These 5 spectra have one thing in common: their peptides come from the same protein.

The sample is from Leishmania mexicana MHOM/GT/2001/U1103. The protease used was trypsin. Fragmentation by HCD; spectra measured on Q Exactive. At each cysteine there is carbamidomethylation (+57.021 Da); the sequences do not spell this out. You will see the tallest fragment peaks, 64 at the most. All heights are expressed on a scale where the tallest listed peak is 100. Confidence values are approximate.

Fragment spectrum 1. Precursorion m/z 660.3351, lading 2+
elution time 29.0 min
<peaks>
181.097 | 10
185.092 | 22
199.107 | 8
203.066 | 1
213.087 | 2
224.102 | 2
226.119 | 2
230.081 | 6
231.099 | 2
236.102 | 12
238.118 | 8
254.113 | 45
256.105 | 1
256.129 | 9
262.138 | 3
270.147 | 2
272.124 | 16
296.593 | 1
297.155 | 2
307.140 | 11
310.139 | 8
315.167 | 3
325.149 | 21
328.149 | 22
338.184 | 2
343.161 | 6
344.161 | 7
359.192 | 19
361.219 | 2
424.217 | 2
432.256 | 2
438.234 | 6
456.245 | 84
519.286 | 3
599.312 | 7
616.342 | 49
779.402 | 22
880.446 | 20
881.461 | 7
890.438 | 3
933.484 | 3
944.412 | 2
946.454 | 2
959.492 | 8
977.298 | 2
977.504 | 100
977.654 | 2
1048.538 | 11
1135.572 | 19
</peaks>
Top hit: SPSAPTYPSASVR, 99%
Peak labels: y3 = 361.219, y4 = 432.256, y5 = 519.286, y6 = 616.342, y7 = 779.402, y8 = 880.446, y9 = 977.504, y10 = 1048.538, y11 = 1135.572, b2 = 185.092, b3 = 272.124, b4 = 343.161, y6-NH3 = 599.312, y9-H2O = 959.492, b3-H2O = 254.113, b4-H2O = 325.149, a4 = 315.167, internal PT-H2O = 181.097, internal PT = 199.107, internal PSA-H2O = 238.118, internal PSA = 256.129, internal APT = 270.147

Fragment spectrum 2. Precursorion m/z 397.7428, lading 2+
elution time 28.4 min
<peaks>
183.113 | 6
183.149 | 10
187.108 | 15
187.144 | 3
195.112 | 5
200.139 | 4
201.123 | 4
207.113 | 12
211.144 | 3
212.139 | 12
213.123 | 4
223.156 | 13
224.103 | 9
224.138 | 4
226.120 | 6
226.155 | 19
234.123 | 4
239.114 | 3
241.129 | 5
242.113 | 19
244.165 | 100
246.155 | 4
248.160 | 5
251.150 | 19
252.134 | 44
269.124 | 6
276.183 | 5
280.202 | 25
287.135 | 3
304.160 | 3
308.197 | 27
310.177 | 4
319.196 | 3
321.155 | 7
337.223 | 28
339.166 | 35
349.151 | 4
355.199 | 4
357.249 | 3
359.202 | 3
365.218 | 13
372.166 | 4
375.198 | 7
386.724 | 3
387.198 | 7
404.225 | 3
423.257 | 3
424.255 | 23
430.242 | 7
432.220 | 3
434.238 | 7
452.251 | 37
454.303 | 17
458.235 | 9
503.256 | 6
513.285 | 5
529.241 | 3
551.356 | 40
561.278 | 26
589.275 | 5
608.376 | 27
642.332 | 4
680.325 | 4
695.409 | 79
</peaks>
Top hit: VSGPPIPK, 99%
Peak labels: y2 = 244.165, y3 = 357.249, y4 = 454.303, y5 = 551.356, y5²⁺ = 276.183, y6 = 608.376, y7 = 695.409, b2 = 187.108, y2-H2O = 226.155, b3-H2O = 226.120, internal SGP-H2O = 224.103, internal SGP = 242.113, internal GPP = 252.134, internal PPI = 308.197, internal SGPP = 339.166, internal GPPI = 365.218

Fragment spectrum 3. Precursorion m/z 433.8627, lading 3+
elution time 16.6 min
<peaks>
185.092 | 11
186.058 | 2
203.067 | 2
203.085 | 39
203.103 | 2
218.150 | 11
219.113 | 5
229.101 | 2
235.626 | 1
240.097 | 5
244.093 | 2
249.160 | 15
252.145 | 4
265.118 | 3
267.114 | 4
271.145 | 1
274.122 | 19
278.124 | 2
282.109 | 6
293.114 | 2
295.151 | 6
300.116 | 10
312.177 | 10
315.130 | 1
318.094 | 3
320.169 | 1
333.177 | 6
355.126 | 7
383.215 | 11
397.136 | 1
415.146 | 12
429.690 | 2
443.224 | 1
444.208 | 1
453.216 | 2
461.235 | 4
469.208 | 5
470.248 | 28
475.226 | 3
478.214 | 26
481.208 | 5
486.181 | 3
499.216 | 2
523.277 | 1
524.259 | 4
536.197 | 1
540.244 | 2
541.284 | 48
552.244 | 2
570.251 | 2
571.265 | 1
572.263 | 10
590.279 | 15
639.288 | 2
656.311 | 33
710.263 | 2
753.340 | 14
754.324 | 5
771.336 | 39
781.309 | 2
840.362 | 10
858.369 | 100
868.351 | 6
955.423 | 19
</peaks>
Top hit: AMAAPSDDASAHR, 99%
Peak labels: y2 = 312.177, y3 = 383.215, y4 = 470.248, y4²⁺ = 235.626, y5 = 541.284, y5²⁺ = 271.145, y6 = 656.311, y7 = 771.336, y8 = 858.369, y8²⁺ = 429.690, y9 = 955.423, y9²⁺ = 478.214, b2 = 203.085, b3 = 274.122, y2-NH3 = 295.151, y4-NH3 = 453.216, y5-H2O = 523.277, y5-NH3 = 524.259, y6-NH3 = 639.288, y8-H2O = 840.362, y9-H2O²⁺ = 469.208, y11-H2O²⁺ = 540.244, internal PS = 185.092, internal SD = 203.067, internal PSD-H2O = 282.109, internal PSD = 300.116, internal SDD = 318.094, internal PSDD = 415.146, internal PSDDA = 486.181

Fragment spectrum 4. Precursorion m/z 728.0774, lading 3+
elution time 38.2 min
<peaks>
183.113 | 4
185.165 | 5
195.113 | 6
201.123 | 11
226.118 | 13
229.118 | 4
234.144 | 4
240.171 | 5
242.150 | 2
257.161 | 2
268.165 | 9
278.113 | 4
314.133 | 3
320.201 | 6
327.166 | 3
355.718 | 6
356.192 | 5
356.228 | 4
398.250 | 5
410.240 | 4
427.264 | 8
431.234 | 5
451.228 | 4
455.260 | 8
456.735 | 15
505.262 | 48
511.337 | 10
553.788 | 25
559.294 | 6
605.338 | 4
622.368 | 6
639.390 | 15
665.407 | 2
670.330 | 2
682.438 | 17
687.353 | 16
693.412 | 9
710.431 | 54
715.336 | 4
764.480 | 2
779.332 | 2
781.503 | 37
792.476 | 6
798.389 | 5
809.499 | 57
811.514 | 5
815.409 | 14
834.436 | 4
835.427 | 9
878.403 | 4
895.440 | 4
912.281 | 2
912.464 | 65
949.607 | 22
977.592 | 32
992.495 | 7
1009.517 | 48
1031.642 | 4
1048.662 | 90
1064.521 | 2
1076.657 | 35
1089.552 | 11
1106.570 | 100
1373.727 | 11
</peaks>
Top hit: RQIIQAVPAVPPPQQQQQR, 99%
Peak labels: y3 = 431.234, y4 = 559.294, y5 = 687.353, y6 = 815.409, y7 = 912.464, y7²⁺ = 456.735, y8 = 1009.517, y8²⁺ = 505.262, y9 = 1106.570, y9²⁺ = 553.788, y12 = 1373.727, b3 = 398.250, b4 = 511.337, b5 = 639.390, b5²⁺ = 320.201, b6 = 710.431, b6²⁺ = 355.718, b7 = 809.499, b9 = 977.592, b10 = 1076.657, y5-NH3 = 670.330, y6-NH3 = 798.389, y7-NH3 = 895.440, y8-NH3 = 992.495, y9-NH3 = 1089.552, b5-NH3 = 622.368, b7-NH3 = 792.476, a6 = 682.438, a7 = 781.503, a10 = 1048.662, internal PP = 195.113, internal PQ = 226.118, internal QI = 242.150, internal AVP = 268.165, internal PPQQ = 451.228

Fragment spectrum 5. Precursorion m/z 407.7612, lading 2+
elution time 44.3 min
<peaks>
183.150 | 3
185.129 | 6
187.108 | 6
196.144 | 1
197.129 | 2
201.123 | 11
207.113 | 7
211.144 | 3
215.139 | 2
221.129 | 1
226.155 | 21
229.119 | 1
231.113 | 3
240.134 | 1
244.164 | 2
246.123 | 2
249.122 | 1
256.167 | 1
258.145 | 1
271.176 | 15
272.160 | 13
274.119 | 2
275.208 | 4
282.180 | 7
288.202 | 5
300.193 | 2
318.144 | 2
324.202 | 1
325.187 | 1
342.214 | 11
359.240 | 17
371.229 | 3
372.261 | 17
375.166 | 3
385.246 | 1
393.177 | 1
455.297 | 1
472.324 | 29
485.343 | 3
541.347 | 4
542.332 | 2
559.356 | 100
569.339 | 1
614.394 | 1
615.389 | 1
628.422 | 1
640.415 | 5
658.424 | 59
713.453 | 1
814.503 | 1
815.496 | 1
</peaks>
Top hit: GVVSLALR, 99%
Peak labels: y2 = 288.202, y3 = 359.240, y4 = 472.324, y5 = 559.356, y6 = 658.424, b3 = 256.167, y2-NH3 = 271.176, y3-NH3 = 342.214, y4-NH3 = 455.297, y5-H2O = 541.347, y5-NH3 = 542.332, b4-H2O = 325.187, internal LA = 185.129, internal VS = 187.108, internal SL = 201.123, internal SLA = 272.160, internal VSL-H2O = 282.180, internal VSL = 300.193, internal VSLA = 371.229, internal SLAL = 385.246

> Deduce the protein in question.
Flagellar attachment zone protein 1 conserved domain-containing protein (LMXM_25_1060, E9AXI5).

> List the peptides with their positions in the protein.
VSGPPIPK (684-691), SPSAPTYPSASVR (764-776), GVVSLALR (789-796), RQIIQAVPAVPPPQQQQQR (798-816), AMAAPSDDASAHR (817-829).

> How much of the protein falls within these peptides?
61 of 937 amino acid residues (7%).